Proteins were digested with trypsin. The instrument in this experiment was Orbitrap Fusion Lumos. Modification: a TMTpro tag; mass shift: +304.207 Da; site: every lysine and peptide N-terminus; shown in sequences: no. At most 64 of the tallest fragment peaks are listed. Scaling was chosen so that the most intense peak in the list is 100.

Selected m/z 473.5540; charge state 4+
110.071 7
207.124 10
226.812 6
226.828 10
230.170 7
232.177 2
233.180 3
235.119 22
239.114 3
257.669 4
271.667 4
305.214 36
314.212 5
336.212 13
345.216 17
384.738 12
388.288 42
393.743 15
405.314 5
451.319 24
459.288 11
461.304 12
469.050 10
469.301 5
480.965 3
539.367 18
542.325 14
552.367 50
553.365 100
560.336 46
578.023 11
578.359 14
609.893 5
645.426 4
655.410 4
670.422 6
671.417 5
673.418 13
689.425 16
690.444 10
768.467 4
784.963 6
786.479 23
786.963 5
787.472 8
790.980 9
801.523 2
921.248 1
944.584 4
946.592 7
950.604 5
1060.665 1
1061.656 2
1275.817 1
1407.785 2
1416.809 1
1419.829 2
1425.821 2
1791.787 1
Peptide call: PGTIKPHTK
Certainty: 0.99
Close rivals: none found
Calculated mass: 1890.1873 Da
Bond coverage: 7 of 8
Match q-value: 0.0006
Residues whose order the peaks leave open: P1-G2
Labelled peaks: y1 (451.32), y2 (552.37), y3 (689.43), y3++ (345.22), y4 (786.48), y4++ (393.74), y5++ (609.89), b2 (459.29), b3 (560.34), b4 (673.42), b5++ (553.37), b7++ (670.42), b8+++ (480.97), y3-H2O (671.42), y3-H2O++ (336.21), y4-H2O (768.47), y4-H2O++ (384.74), b3-H2O (542.33), b4-H2O (655.41), a4 (645.43), prec-H2O++++ (469.05), prec-NH3++++ (469.30), int(PH-CO) (207.12), int(PH) (235.12), int(HT) (239.11), imm(H) (110.07), intact tag (305.21)